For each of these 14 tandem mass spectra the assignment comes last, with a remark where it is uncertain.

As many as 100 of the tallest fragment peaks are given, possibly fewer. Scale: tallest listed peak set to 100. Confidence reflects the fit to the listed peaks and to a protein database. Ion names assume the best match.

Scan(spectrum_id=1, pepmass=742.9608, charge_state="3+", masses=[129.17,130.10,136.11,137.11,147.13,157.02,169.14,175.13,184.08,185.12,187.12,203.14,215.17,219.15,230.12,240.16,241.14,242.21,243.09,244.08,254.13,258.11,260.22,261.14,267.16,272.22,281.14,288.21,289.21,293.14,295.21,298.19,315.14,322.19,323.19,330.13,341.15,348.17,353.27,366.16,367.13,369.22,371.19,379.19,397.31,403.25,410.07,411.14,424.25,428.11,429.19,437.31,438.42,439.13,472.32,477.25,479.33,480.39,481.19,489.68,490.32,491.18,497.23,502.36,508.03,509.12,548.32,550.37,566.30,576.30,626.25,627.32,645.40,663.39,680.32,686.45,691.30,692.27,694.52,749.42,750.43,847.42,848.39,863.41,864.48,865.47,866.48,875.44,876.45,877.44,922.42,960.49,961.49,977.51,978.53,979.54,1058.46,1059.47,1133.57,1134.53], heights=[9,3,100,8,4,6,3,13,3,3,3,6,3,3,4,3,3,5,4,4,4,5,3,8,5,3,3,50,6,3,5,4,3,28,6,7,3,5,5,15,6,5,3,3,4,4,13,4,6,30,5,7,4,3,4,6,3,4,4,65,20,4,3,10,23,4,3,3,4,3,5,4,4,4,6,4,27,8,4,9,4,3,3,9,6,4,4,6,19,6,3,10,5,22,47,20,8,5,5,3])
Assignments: y1 = 175.13, y2 = 322.19, y3 = 437.31, y4 = 566.30, y5 = 680.32, y6 = 847.42, b2 = 203.14, b3 = 366.16, b4 = 497.23, b5 = 626.25, y6-H3PO4 = 749.42, y7-H3PO4 = 863.41, y8-H3PO4 = 977.51, y8-NH3 = 1058.46, y10-H3PO4 = 1133.57, y8-H3PO4++ or b8-H2O++ = 489.68, immonium Y = 136.11, y6-H3PO4 isotope = 750.43, y7-H3PO4 isotope = 864.48, y8-NH3 isotope = 1059.47
Assignment: SDYMEIQEGVNNS(ph)NEDFR (confidence 0.99)

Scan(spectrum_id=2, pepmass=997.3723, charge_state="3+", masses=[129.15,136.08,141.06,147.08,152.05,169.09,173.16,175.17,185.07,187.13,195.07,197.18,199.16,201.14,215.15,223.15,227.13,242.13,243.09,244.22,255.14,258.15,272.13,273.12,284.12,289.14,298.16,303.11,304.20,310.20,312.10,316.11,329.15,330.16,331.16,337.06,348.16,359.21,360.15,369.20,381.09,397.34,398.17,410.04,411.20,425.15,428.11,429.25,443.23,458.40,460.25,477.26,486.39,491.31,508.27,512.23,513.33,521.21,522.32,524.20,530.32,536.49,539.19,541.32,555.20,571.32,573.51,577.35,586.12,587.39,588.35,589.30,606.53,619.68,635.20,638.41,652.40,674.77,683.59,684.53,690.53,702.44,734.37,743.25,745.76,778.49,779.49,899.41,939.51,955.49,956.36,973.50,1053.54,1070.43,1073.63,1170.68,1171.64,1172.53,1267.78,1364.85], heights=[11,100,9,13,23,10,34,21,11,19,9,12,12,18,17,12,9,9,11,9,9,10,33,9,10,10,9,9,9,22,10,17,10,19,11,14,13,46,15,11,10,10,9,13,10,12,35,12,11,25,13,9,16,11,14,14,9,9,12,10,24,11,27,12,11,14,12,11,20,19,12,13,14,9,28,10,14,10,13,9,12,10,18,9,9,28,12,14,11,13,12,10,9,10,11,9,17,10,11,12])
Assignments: no assignments
Assignment: no peptide assigned

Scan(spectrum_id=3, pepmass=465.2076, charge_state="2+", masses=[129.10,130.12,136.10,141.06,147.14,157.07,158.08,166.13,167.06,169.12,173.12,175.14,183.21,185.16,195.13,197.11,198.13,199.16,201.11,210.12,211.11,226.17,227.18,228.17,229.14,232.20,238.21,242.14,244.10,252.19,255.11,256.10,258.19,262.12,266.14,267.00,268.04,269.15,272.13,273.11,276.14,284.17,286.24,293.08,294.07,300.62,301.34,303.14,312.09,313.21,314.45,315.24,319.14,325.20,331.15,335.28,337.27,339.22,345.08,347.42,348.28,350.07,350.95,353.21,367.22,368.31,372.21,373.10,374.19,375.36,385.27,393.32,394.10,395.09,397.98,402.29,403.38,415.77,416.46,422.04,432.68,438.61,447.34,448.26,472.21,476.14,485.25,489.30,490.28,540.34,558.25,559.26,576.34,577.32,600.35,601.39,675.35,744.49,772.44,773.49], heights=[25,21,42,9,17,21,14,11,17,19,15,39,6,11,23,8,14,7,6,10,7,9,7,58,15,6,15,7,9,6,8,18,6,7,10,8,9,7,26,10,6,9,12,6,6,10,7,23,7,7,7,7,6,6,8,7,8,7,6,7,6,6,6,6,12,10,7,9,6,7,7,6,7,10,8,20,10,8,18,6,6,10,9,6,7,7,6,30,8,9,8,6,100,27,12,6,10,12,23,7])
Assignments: y1 = 175.14, y3 = 303.14, y4 = 402.29, y5 = 489.30, y6 = 576.34, y7 = 675.35, b2 = 255.11, y2-H2O = 228.17, y4-NH3 = 385.27, b2-H3PO4 = 157.07, b3-H3PO4 = 256.10, precursor-H3PO4++ = 416.46, y5 isotope = 490.28, y6 isotope = 577.32
Assignment: S(ph)SVSSVGAR (confidence 0.50); or SS(ph)VSSVGAR (confidence 0.45)
The fragments leave the site open.

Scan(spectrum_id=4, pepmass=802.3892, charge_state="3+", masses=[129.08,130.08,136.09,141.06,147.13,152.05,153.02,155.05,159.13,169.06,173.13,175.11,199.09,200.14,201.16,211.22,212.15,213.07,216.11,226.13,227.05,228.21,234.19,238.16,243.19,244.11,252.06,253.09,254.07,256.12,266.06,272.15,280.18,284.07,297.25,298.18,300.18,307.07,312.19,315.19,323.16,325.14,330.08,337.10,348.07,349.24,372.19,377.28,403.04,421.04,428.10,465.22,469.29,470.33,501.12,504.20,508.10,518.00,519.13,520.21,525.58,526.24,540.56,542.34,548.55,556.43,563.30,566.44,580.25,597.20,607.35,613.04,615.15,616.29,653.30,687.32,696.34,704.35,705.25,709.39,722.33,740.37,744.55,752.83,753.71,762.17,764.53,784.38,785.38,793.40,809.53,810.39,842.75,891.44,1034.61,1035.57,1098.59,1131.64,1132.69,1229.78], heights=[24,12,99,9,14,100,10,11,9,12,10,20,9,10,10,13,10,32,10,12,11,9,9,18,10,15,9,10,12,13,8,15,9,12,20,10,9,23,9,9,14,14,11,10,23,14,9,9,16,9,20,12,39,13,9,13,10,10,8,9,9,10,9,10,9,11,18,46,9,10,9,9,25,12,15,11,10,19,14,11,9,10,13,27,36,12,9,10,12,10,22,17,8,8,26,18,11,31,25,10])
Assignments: y1 = 147.13, y3 = 315.19, y4 = 372.19, y5 = 469.29, y6 = 556.43, y9 = 809.53, y11 = 1034.61, y11++ = 518.00, y12 = 1131.64, y12++ = 566.44, y13++ = 615.15, b5 = 563.30, b12-H3PO4++ = 540.56, b3-H3PO4 or y3-H2O = 297.25, y5 isotope = 470.33, y11 isotope = 1035.57, y12 isotope = 1132.69
Assignment: NLS(ph)PAPASSSQGPPPQGPVSPGPAK (confidence 0.90)

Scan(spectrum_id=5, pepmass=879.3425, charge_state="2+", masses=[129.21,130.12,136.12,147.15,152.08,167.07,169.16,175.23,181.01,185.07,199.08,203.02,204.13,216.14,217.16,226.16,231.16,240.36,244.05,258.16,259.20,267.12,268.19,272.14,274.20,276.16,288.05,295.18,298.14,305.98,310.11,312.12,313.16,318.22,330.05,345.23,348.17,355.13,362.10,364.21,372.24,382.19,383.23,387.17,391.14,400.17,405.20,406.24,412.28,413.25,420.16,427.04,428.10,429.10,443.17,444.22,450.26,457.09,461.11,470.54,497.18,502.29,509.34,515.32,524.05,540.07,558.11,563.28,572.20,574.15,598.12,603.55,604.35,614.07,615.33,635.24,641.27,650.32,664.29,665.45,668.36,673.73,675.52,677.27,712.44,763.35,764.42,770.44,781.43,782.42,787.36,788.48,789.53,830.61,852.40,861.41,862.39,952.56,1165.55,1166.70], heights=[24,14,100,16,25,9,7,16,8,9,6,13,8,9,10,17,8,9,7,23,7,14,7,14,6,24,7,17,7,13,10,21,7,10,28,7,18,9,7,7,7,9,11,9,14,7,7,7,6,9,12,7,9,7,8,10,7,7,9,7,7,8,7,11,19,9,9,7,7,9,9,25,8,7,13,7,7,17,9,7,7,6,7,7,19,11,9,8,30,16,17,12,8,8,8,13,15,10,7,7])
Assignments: y1 = 175.23, y2 = 312.12, y3 = 413.25, y5 = 615.33, y6 = 712.44, y10 = 1165.55, b2 = 295.18, b3 = 382.19, y7-H3PO4 = 781.43, y9-H3PO4 = 952.56, b3-H2O = 364.21, a2 = 267.12, b8-H2O or y7-H2O = 861.41, b8-NH3 or y7-NH3 = 862.39, y7-H3PO4 isotope = 782.42
Assignment: M(ox)FSNPDNGS(ph)PAMTHR (confidence 0.90); or M(ox)FS(ph)NPDNGSPAMTHR (confidence 0.10)
The fragments leave the site open.

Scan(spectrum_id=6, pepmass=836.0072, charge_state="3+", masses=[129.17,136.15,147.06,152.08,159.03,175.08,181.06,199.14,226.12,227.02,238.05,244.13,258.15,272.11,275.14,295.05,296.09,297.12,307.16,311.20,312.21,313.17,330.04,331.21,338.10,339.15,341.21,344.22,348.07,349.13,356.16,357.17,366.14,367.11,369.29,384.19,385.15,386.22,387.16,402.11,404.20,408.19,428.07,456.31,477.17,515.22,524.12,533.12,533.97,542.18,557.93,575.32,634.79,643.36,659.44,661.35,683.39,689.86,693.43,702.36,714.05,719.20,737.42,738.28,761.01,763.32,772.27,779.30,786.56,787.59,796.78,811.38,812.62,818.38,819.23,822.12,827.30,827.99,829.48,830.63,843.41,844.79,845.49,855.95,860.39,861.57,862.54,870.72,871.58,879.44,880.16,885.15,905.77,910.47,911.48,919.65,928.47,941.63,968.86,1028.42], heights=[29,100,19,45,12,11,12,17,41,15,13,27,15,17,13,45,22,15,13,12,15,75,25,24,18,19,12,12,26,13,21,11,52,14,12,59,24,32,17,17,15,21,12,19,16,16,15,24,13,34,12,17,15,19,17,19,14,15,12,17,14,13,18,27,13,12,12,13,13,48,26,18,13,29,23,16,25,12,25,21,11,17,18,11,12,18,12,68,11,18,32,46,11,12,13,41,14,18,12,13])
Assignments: y1 = 147.06, y2 = 275.14, y3 = 404.20, y5 = 661.35, y7 = 829.48, y15++ = 885.15, b2 = 244.13, b4 = 402.11, b7 = 737.42, b21+++ = 787.59, b2-H2O = 226.12, b3-H2O = 313.17, b4-H2O = 384.19
Assignment: ENSAAPS(ph)PGRPQS(ph)AS(ph)PAKEEQK (confidence 0.98)

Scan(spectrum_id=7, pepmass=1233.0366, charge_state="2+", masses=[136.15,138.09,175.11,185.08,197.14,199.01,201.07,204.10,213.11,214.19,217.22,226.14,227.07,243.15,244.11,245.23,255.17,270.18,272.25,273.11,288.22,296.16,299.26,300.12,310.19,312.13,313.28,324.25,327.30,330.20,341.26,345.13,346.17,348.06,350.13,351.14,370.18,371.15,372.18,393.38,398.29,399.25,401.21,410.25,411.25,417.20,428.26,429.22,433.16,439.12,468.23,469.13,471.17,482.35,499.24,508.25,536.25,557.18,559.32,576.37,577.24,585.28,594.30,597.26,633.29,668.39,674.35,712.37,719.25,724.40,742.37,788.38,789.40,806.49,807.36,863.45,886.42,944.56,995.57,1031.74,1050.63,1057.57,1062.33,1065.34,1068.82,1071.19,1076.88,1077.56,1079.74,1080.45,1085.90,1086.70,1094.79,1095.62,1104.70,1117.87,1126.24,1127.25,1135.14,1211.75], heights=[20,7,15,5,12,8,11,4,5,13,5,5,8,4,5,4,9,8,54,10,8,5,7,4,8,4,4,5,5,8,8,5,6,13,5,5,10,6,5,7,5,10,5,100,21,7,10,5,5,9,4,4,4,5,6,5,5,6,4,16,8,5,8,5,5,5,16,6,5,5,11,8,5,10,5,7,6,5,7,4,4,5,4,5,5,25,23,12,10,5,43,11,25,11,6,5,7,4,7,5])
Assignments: no assignments
Assignment: unknown

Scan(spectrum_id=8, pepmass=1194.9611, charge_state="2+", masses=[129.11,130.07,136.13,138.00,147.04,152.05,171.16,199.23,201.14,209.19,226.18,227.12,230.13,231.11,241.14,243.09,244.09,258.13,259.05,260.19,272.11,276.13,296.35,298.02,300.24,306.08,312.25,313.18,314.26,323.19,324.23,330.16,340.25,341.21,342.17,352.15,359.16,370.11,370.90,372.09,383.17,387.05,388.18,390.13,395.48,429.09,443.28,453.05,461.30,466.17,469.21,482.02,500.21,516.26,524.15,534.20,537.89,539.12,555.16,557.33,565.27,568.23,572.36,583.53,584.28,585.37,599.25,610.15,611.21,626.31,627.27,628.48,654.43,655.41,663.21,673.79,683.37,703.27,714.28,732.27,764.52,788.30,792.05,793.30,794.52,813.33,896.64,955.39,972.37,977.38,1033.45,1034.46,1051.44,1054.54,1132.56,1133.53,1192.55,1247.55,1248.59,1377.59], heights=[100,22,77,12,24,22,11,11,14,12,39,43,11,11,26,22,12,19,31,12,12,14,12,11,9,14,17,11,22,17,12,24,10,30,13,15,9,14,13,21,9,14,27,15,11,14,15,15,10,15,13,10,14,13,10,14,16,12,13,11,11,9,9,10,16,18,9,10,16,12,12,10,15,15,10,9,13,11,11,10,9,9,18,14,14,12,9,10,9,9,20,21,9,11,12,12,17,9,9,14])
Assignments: no assignments
Assignment: unknown

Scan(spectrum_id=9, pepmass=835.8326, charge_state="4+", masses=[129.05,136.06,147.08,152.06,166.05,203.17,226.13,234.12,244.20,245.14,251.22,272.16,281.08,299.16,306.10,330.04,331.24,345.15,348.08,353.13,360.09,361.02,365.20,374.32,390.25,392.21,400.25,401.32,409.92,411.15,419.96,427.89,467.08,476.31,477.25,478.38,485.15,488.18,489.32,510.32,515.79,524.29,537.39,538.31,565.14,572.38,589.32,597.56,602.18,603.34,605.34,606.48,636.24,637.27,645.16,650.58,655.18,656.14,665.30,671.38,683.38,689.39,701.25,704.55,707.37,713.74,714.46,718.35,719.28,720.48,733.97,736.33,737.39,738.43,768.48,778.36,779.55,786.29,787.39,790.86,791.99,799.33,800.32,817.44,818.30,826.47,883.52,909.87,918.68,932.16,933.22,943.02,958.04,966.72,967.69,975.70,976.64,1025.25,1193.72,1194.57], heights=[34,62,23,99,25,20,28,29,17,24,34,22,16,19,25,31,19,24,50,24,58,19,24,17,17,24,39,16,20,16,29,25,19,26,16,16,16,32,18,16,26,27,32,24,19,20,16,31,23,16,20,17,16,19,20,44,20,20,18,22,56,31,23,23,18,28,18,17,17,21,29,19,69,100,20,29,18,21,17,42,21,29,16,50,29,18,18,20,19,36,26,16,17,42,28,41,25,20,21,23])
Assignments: y1 = 147.08, y2 = 244.20, y3 = 400.25, y4 = 537.39, y5 = 650.58, y16++ = 932.16, y18+++ = 683.38, b2 = 251.22, b3 = 365.20, b6 = 718.35, b6++ = 360.09, y1-H2O = 129.05, y10-H3PO4 = 1193.72, b6-NH3 = 701.25, b7-H3PO4 = 707.37, b18-H3PO4++ = 918.68, y10-H3PO4++ or b11-H3PO4++ = 597.56, b11-H3PO4 or y21-H2O++ = 1194.57
Assignment: IHNGT(ph)DSENDEPSNANASDSES(ph)EELHRPK at M+1 (confidence 0.50); or IHNGTDS(ph)ENDEPSNANASDSES(ph)EELHRPK at M+1 (confidence 0.25); or IHNGT(ph)DSENDEPSNANAS(ph)DSESEELHRPK at M+1 (confidence 0.05); or IHNGT(ph)DSENDEPSNANASDS(ph)ESEELHRPK at M+1 (confidence 0.05)
The fragments leave the site open.

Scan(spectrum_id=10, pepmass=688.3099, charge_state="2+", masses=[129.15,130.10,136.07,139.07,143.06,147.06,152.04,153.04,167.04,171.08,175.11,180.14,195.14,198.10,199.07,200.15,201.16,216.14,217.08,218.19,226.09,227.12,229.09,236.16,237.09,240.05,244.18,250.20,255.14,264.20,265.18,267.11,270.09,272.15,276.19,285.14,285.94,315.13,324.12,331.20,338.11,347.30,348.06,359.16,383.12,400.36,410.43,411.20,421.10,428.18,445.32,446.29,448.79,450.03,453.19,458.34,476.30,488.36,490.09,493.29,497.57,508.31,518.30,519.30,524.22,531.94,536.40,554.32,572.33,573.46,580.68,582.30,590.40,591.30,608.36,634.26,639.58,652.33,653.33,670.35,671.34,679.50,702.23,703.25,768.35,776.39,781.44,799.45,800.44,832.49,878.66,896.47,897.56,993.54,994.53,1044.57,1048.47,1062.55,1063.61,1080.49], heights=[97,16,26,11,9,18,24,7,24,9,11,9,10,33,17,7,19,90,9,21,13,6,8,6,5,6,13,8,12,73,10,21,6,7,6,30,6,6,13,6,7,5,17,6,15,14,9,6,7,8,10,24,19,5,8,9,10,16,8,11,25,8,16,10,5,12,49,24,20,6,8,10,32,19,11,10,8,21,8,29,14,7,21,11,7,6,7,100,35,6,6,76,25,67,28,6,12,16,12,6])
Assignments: y1 = 147.06, y2 = 218.19, y3 = 347.30, y4 = 476.30, y6 = 702.23, y7 = 799.45, y7++ = 400.36, y8 = 896.47, y8++ = 448.79, y9 = 993.54, y10++ = 580.68, b2 = 216.14, b3 = 383.12, y1-H2O = 129.15, y2-NH3 = 201.16, y7-H2O = 781.44, y10-H3PO4 = 1062.55, b2-H2O = 198.10, b3-H3PO4 = 285.14, precursor-H2O++ = 679.50, y6 isotope = 703.25, y7 isotope = 800.44, y8 isotope = 897.56, y9 isotope = 994.53, y10-H3PO4 isotope = 1063.61
Assignment: SKS(ph)PPPPEEEAK (confidence 0.99)

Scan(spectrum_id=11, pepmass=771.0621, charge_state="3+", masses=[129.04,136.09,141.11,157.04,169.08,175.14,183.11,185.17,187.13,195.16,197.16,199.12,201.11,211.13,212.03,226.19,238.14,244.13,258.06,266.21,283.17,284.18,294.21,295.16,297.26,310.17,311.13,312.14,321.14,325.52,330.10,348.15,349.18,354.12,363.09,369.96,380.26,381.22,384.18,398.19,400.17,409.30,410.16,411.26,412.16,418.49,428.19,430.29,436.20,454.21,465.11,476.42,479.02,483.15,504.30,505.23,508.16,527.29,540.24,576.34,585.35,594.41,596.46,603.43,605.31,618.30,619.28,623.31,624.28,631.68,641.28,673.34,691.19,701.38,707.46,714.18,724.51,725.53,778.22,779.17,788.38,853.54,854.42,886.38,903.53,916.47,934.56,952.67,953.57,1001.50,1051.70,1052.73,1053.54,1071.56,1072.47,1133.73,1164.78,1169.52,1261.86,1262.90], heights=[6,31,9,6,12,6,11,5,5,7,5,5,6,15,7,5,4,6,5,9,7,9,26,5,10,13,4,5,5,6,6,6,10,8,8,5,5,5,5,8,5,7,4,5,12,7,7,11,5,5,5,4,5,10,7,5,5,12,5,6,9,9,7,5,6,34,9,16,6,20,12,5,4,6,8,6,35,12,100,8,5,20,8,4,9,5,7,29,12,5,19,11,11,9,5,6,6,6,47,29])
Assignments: y7 = 724.51, y8 = 853.54, y9 = 952.67, y10 = 1051.70, y11 = 1164.78, y12 = 1261.86, y15++ = 778.22, b2 = 175.14, b7 = 576.34, y7-NH3 = 707.46, y9-H2O = 934.56, b3-H2O = 244.13, b5-H2O = 430.29, y12++ or b14-H3PO4++ = 631.68, y7 isotope = 725.53, y9 isotope = 953.57, y10 isotope = 1052.73, y12 isotope = 1262.90
Assignment: SSSGEAGT(ph)PPVPIVVEPARPGVK (confidence 0.70); or SSS(ph)GEAGTPPVPIVVEPARPGVK (confidence 0.15); or SS(ph)SGEAGTPPVPIVVEPARPGVK (confidence 0.10); or S(ph)SSGEAGTPPVPIVVEPARPGVK (confidence 0.05)
The fragments leave the site open.

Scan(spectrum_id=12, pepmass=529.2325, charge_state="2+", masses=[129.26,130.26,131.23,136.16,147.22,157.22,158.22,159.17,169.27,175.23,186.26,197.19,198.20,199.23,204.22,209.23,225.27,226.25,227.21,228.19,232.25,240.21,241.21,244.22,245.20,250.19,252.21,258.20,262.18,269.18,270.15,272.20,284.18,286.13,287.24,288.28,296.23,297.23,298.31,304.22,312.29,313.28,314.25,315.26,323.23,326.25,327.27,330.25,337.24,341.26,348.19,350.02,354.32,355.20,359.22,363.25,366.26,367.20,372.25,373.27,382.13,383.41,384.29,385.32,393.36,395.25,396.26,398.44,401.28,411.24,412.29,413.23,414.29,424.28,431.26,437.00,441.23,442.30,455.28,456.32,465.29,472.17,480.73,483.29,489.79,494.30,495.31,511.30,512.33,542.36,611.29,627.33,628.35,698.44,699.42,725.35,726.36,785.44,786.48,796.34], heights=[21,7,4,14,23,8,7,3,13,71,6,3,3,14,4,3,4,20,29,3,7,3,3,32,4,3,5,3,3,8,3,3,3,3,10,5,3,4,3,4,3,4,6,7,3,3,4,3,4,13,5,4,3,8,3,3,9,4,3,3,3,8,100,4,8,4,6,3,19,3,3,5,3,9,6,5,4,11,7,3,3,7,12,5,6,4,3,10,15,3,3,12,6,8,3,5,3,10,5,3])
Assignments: y2 = 262.18, y3 = 359.22, b7 = 796.34, y2-H2O = 244.22, y3-H2O = 341.26, b7-H3PO4 = 698.44, a2 = 147.22, y1-H2O or b2-H2O = 157.22, y1 or b2 = 175.23, y7++ or y4-H2O = 442.30, y7-H3PO4 or b8-H3PO4 = 785.44, precursor-H3PO4++ = 480.73
Assignment: SSLET(ph)TPSR (confidence 0.70); or SSLETT(ph)PSR (confidence 0.05)
The fragments leave the site open.

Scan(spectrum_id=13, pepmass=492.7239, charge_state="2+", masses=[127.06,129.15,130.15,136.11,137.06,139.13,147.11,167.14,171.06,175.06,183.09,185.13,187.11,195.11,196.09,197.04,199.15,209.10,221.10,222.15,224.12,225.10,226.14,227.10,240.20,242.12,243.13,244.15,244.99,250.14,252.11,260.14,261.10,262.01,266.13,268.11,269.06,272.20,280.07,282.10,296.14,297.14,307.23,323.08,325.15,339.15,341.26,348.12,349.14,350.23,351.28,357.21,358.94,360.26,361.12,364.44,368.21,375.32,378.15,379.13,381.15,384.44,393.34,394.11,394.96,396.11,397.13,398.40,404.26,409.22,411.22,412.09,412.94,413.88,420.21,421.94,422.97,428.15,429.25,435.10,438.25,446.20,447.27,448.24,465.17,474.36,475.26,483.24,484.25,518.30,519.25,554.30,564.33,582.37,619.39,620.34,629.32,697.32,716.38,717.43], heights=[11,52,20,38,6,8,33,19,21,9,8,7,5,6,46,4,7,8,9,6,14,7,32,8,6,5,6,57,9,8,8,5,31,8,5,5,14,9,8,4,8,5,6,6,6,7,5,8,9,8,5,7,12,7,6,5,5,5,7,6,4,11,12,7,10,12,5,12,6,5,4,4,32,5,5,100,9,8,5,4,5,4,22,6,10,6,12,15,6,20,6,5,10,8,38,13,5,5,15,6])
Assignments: y1 = 147.11, y2 = 261.10, y3 = 360.26, y4 = 447.27, y4++ = 224.12, y5 = 518.30, y6 = 619.39, y7 = 716.38, y7++ = 358.94, b2 = 269.06, y1-H2O = 129.15, y2-H2O = 243.13, y2-NH3 = 244.15, y8-H3PO4++ = 393.34, b2-H3PO4 = 171.06, b3-H3PO4 = 268.11, b3-H2O = 348.12, y4 isotope = 448.24, y5 isotope = 519.25, y6 isotope = 620.34, y7 isotope = 717.43
Assignment: TS(ph)PTASVNK (confidence 0.90); or T(ph)SPTASVNK (confidence 0.05)
The fragments leave the site open.

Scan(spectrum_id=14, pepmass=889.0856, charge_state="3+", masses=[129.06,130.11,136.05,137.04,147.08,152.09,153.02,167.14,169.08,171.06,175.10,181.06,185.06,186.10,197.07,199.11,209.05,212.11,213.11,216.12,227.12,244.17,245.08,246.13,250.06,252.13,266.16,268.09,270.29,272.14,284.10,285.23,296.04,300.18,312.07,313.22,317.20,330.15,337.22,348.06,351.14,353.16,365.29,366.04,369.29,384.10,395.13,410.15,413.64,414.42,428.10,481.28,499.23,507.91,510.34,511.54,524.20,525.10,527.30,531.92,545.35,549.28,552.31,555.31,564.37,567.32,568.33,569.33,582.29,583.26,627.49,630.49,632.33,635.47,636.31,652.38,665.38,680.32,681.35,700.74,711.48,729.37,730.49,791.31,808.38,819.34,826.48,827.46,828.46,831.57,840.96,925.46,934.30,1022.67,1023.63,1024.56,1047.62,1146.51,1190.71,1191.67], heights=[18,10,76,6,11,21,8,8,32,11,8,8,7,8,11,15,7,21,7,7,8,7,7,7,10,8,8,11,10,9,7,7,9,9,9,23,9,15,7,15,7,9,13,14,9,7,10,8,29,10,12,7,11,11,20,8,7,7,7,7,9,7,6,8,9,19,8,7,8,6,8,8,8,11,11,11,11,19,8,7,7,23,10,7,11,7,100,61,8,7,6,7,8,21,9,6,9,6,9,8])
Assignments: y1 = 147.08, y3 = 317.20, y6 = 632.33, y7 = 729.37, y7++ = 365.29, y8 = 826.48, y9 = 925.46, y10 = 1022.67, y12 = 1190.71, b2 = 199.11, b3 = 300.18, b6 = 665.38, b8 = 819.34, b9 = 934.30, y1-H2O = 129.06, y7-H2O = 711.48, y8-H2O = 808.38, b2-H2O = 181.06, b6-H3PO4 = 567.32, b11-NH3 = 1146.51, a2 = 171.06, a3 = 272.14, b6-H3PO4 isotope = 568.33, y7 isotope = 730.49, y8 isotope = 827.46, y10 isotope = 1023.63, y12 isotope = 1191.67
Assignment: TPTPST(ph)PGDTQPNTPAPVPPAEDGIK (confidence 0.35); or TPTPS(ph)TPGDTQPNTPAPVPPAEDGIK (confidence 0.30); or TPT(ph)PSTPGDTQPNTPAPVPPAEDGIK (confidence 0.20); or TPTPSTPGDTQPNT(ph)PAPVPPAEDGIK (confidence 0.10)
The fragments leave the site open.

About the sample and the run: The sample was prepared from Mus musculus. Instrument of acquisition: Orbitrap Fusion Lumos. Expect fragment mass errors of up to 0.5 m/z.